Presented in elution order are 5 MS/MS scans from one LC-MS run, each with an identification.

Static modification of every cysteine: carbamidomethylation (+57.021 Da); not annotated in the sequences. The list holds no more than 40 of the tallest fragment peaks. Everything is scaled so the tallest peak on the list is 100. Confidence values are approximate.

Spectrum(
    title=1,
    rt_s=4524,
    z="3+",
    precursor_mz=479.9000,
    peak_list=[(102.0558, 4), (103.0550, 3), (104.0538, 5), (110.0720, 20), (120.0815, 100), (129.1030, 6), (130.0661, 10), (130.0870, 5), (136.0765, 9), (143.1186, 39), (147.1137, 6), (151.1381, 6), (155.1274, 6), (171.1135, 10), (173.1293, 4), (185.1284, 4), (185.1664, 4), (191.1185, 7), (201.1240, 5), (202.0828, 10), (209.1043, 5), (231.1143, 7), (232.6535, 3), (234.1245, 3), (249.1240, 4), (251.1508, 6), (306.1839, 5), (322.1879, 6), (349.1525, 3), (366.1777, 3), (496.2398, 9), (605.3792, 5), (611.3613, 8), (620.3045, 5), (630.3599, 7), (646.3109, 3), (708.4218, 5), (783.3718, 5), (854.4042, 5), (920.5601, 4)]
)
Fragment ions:
104.05 M immonium
110.07 H immonium
120.08 F immonium
129.10 y1-H2O
130.09 y1-NH3
136.08 Y immonium
147.11 y1
191.12 a2
209.10 int(HA)
251.15 int(LH)
322.19 int(LHA)
366.18 int(DLH)
496.24 y8++
620.30 y5
783.37 y6
854.40 y7
Proposed peptide: FADLHAYLDNMK 90%
Elemental formula: C65H96N16O19S; Calculated monoisotopic mass: 1436.6758 Da; From protein: Tyrosine--tRNA ligase, cytoplasmic (YARS1, P54577); Residues whose order the peaks leave open: F1-L4, L8-M11

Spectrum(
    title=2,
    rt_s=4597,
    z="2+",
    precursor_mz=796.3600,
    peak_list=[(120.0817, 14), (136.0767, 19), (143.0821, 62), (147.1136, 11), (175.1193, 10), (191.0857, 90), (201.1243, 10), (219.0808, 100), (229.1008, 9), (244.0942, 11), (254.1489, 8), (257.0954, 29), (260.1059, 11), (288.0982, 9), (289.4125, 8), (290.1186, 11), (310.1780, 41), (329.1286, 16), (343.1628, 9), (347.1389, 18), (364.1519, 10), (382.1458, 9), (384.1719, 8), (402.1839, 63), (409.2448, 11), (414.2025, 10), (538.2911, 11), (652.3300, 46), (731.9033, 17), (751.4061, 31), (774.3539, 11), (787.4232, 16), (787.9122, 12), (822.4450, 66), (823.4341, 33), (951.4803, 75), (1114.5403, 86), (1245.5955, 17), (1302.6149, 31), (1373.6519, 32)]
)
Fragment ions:
136.08 Y immonium
147.11 y1
191.09 a2
219.08 b2
244.09 int(NE)
260.11 int(MAG)
290.12 b3
310.18 y2
329.13 b4-H2O
343.16 int(VNE)
347.14 b4
364.15 int(YEA)
409.24 y3
414.20 int(EAVN)
538.29 y4
652.33 y5
751.41 y6
822.45 y7
951.48 y8
1114.54 y9
1245.60 y10
1302.61 y11
1373.65 y12
Proposed peptide: SMAGMYEAVNEVYK 99%
Elemental formula: C69H106N16O23S2; Calculated monoisotopic mass: 1590.7058 Da; From protein: Dedicator of cytokinesis protein 7 (DOCK7, Q96N67); Residues whose order the peaks leave open: S1-M2

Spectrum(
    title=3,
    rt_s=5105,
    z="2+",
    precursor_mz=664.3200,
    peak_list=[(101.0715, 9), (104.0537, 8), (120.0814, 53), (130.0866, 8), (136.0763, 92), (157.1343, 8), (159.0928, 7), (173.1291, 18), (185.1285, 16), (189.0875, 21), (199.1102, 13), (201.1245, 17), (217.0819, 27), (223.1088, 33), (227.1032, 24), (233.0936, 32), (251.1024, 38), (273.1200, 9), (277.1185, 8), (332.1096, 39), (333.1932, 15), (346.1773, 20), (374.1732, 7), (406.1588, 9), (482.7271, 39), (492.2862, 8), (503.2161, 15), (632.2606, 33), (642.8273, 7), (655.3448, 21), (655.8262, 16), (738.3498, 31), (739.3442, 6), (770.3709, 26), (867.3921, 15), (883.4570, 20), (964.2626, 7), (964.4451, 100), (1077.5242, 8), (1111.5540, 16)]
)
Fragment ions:
120.08 F immonium
130.09 y1-NH3
136.08 Y immonium
159.09 W immonium
173.13 int(SL-CO)
199.11 int(PE-CO)
201.12 int(SL)
223.11 a2
227.10 int(PE)
233.09 b2-H2O
251.10 b2
277.12 int(EF)
333.19 y2
346.18 b3-H2O
374.17 int(PEF)
482.73 y7++
503.22 int(PEFE)
632.26 int(PEFEE)
738.35 y5
867.39 y6
964.45 y7
1077.52 y8
Proposed peptide: YSLPEFEEWK 99%
Elemental formula: C64H86N12O19; Calculated monoisotopic mass: 1326.6132 Da; From protein: DNA topoisomerase 2-alpha (TOP2A, P11388); Residues whose order the peaks leave open: Y1-S2, F6-E8, W9-K10

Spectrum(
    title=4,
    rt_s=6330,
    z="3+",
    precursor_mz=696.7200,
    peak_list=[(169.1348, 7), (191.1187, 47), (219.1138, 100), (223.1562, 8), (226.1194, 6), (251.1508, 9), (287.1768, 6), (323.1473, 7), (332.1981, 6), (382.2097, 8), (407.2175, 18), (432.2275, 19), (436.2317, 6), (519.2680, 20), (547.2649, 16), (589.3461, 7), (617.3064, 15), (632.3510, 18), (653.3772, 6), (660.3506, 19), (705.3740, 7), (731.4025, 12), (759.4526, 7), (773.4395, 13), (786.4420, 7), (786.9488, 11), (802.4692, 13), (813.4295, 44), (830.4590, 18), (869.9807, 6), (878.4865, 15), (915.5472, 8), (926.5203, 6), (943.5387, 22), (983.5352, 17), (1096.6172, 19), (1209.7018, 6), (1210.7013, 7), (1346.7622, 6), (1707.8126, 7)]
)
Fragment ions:
191.12 a2
219.11 b2
223.16 int(HI-CO)
226.12 int(PQ)
251.15 int(HI)
323.15 int(GQH)
332.20 b3
382.21 int(PVGQ)
407.22 y7++
432.23 y3
436.23 int(GQHI)
519.27 int(PVGQH)
547.26 int(PSPQH)
589.35 int(PQHIL)
617.31 y5
632.35 int(PVGQHI)
660.35 int(PSPQHI)
786.44 y14++
786.95 y14++ isotope
813.43 y7
878.49 y16++
926.52 y8
983.54 y9
1096.62 y10
1209.70 y11
1210.70 y11 isotope
1346.76 y12
Proposed peptide: FALPSPQHILGLPVGQHIY at M+1 90%
Elemental formula: C100H151N25O24; Calculated monoisotopic mass: 2086.1364 Da; From protein: NADH-cytochrome b5 reductase 3 (CYB5R3, P00387); Residues whose order the peaks leave open: F1-A2, P4-S5, P6-Q7, P13-V14, G15-Q16, H17-Y19

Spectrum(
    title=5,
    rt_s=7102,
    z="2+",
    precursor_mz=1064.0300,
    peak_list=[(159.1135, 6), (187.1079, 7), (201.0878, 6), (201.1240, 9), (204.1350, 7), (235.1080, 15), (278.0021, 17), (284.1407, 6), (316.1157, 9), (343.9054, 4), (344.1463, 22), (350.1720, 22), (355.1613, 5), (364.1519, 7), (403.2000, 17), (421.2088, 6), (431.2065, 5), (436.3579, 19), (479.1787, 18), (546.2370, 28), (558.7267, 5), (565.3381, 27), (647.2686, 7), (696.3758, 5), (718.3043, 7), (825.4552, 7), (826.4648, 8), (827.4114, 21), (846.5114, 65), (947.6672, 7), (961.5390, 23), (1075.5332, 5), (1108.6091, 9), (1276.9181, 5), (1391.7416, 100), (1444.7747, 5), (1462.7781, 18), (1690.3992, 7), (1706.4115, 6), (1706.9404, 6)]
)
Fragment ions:
159.11 a2
187.11 b2
201.09 int(AE)
204.14 y2
235.11 int(YA)
284.14 int(PW)
316.12 int(AED)
350.17 b3
364.15 int(YAE)
403.20 b4-H2O
421.21 b4
431.21 int(PWF)
479.18 int(YAED)
546.24 int(PWFD)
565.34 y5
647.27 b6-H2O
696.38 y12++
718.30 b7-H2O
846.51 y8
961.54 y9
1108.61 y10
1391.74 y12
1444.77 y13-H2O
1462.78 y13
Proposed peptide: SVYAEDAPWFDPAIFTIGK 99%
Elemental formula: C102H143N21O29; Calculated monoisotopic mass: 2126.0361 Da; From protein: GMP synthase [glutamine-hydrolyzing] (GMPS, P49915); Residues whose order the peaks leave open: S1-V2, E5-D6, P8-W9, P12-I14, F15-I17, G18-K19

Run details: In terms of species, the sample is from Homo sapiens. The study measures proteins newly made in response to brain-derived neurotrophic factor by combining azidohomoalanine labelling and click-chemistry enrichment (BONCAT) with SILAC (BONLAC). These runs are HEK cell experiments, analysed as BONCAT-enriched and whole-lysate samples in forward and reverse (label swap) SILAC setups, each fractionated by HILIC. Fragmentation: HCD.